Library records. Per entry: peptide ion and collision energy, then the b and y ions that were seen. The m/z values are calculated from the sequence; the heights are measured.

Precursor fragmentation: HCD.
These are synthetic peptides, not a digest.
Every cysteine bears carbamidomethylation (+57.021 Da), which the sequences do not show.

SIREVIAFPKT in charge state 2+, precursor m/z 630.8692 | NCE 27
(120.066 | 1) y1
(201.123 | 1) b2
(248.160 | 5) y2
(345.213 | 46) y3
(349.713 | 1) b6++
(357.224 | 1) b3
(385.232 | 2) b7++
(458.766 | 4) b8++
(486.267 | 1) b4
(492.282 | 6) y4
(507.293 | 3) b9++
(530.811 | 1) y9++
(563.319 | 3) y5
(571.340 | 2) b10++
(585.336 | 2) b5
(676.403 | 1) y6
(698.420 | 7) b6
(769.457 | 22) b7
(904.514 | 1) y8
(916.525 | 100) b8
(1141.673 | 1) b10

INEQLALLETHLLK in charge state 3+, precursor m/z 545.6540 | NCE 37
(147.113 | 27) y1
(228.134 | 42) b2
(255.674 | 2) y4++
(260.197 | 19) y2
(306.197 | 2) y5++
(357.177 | 27) b3
(373.281 | 22) y3
(427.261 | 12) y7++
(483.803 | 9) y8++
(485.235 | 37) b4
(510.340 | 37) y4
(519.321 | 4) y9++
(575.863 | 4) y10++
(598.320 | 13) b5
(611.388 | 54) y5
(669.357 | 13) b6
(704.414 | 2) y12++
(740.430 | 76) y6
(761.435 | 2) y13++
(782.441 | 4) b7
(853.514 | 100) y7
(966.598 | 63) y8
(1037.635 | 67) y9
(1150.719 | 29) y10
(1278.778 | 4) y11

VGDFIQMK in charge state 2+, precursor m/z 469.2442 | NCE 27
(147.113 | 4) y1
(157.097 | 23) b2
(272.124 | 14) b3
(278.153 | 8) y2
(333.686 | 1) y5++
(391.199 | 6) y6++
(406.212 | 12) y3
(419.193 | 2) b4
(419.710 | 1) y7++
(519.296 | 15) y4
(532.277 | 1) b5
(660.335 | 1) b6
(666.364 | 20) y5
(781.391 | 37) y6
(791.376 | 1) b7
(838.413 | 100) y7

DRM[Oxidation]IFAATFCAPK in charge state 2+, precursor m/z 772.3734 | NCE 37
(147.113 | 27) y1
(244.166 | 100) y2
(272.135 | 7) b2
(315.203 | 14) y3
(475.233 | 8) y4
(679.323 | 6) b5
(750.360 | 5) b6
(794.387 | 6) y7
(821.397 | 13) b7
(865.424 | 5) y8
(922.445 | 12) b8
(1069.514 | 7) b9
(1272.612 | 10) y11
(1300.581 | 6) b11

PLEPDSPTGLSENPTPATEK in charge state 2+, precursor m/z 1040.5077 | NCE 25
(211.144 | 23) b2
(340.187 | 62) b3
(545.293 | 54) y5
(552.266 | 18) b5
(639.298 | 27) b6
(743.393 | 23) y7
(857.436 | 17) y8
(870.918 | 100) y17++
(935.439 | 41) y18++
(1073.511 | 25) y10
(1337.622 | 12) b13
(1441.717 | 38) y14
(1528.749 | 15) y15
(1740.829 | 30) y17

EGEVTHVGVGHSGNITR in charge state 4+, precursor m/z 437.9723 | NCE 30
(175.119 | 16) y1
(187.071 | 16) b2
(276.167 | 9) y2
(389.251 | 6) y3
(392.707 | 18) y7++
(411.886 | 71) y12+++
(421.217 | 27) y8++
(445.569 | 100) y13+++
(470.752 | 10) y9++
(478.592 | 35) y14+++
(499.262 | 64) y10++
(503.294 | 7) y4
(521.606 | 6) y15+++
(540.613 | 17) y16+++
(548.797 | 93) y11++
(560.315 | 34) y5
(617.326 | 18) y12++
(647.347 | 70) y6
(667.850 | 12) y13++
(784.406 | 6) y7
(841.427 | 10) y8
(997.517 | 5) y10

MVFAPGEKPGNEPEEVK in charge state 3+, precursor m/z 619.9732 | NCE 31
(147.113 | 9) y1
(231.116 | 38) b2
(246.181 | 11) y2
(375.224 | 3) y3
(378.185 | 19) b3
(449.222 | 3) b4
(499.743 | 2) y9++
(504.266 | 1) y4
(563.791 | 5) y10++
(601.319 | 15) y5
(628.312 | 2) y11++
(656.823 | 6) y12++
(705.349 | 100) y13++
(730.362 | 2) y6
(740.868 | 19) y14++
(814.402 | 25) y15++
(844.405 | 1) y7
(860.433 | 1) b8
(863.936 | 3) y16++
(901.426 | 3) y8
(998.479 | 47) y9
(1126.574 | 3) y10
(1255.616 | 1) y11
(1312.638 | 2) y12
(1409.691 | 3) y13

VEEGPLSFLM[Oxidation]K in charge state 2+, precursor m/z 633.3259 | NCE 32
(147.113 | 16) y1
(229.118 | 100) b2
(294.148 | 22) y2
(358.161 | 11) b3
(407.232 | 17) y3
(415.182 | 4) b4
(426.238 | 21) y7++
(454.749 | 7) y8++
(554.301 | 21) y4
(641.333 | 44) y5
(754.417 | 8) y6
(851.470 | 38) y7
(908.491 | 47) y8
(1037.534 | 49) y9
(1166.576 | 10) y10